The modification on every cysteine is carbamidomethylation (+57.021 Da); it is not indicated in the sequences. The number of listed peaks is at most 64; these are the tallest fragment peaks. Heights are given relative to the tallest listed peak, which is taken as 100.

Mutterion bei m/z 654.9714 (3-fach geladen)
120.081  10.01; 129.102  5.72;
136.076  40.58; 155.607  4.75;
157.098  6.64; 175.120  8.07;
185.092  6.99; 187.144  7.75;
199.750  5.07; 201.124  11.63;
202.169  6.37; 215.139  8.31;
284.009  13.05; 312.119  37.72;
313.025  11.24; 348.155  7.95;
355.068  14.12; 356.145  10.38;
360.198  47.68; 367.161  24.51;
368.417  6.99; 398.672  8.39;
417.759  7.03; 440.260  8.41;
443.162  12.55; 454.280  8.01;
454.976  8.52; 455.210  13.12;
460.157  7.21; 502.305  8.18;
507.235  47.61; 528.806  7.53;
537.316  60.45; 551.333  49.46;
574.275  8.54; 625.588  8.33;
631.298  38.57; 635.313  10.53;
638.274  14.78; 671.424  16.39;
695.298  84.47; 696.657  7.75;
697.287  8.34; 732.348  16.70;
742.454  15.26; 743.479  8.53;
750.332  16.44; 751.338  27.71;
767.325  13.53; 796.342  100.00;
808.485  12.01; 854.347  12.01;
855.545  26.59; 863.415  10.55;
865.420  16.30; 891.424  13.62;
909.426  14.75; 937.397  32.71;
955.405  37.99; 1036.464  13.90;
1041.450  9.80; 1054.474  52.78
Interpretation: SPYYDLDTVLTGMM(ox)GGAR (very high)
Formula: C84H131N21O29S2 | Error: +3.1 ppm | Protein's organism: Homo sapiens | Observed mass: 1961.892 Da | Order not shown by the fragments: S1-P2, Y4-D7, G15-A17
What each peak is: 175.120 is y1+; 360.198 is y4+; 507.235 is y5+; 638.274 is y6+; 695.298 is y7+; 796.342 is y8+; 398.672 is y8++; 909.426 is y9+; 455.210 is y9++; 185.092 is b2+; 348.155 is b3+; 854.347 is b7+; 955.405 is b8+; 1054.474 is b9+; 574.275 is y6-CH4SO+; 631.298 is y7-CH4SO+; 732.348 is y8-CH4SO+; 891.424 is y9-H2O+; 937.397 is b8-H2O+; 1036.464 is b9-H2O+; 157.098 is a2+; 187.144 is internal LT-CO; 201.124 is internal TV; 215.139 is internal LT; 767.325 is internal PYYDLD; 136.076 is immonium Y

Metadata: The analysed material came from Homo sapiens. Precursor fragmentation: HCD.